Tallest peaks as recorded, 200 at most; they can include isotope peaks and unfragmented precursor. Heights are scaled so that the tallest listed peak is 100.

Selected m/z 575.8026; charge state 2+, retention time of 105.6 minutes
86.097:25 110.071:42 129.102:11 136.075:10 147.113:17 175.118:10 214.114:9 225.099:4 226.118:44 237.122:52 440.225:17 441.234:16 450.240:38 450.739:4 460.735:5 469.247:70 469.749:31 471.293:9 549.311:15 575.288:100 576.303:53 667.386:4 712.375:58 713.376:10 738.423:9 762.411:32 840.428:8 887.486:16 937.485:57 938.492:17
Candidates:
  VNPQYAGFVR (0.99)
PTMs: none | Calculated mass: 1149.5931 Da | Precursor error: -2.1 ppm | Bonds covered: 5 of 9 | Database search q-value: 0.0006 | Measured neutral mass: 1149.591 Da | Order not shown by the fragments: V1-N2, A6-V9
Assignments: {"136.075": "Y immonium", "175.118": "y1", "226.118": "internal PQ", "460.735": "y8-NH3^2", "469.247": "y8^2", "469.749": "y8^2 M+1", "549.311": "y5", "712.375": "y6", "713.376": "y6 M+1", "840.428": "y7", "937.485": "y8", "938.492": "y8 M+1"}

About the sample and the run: The specimen is from Pseudomonas putida KT2440. Experimental condition: strain: PaW85 (KT2440 isogenic); material: whole cells; genotype: wild type; medium: M9 glucose + casamino acids; time: mid-log phase. Peptides were produced with trypsin as the protease. Acquired on LTQ Orbitrap XL.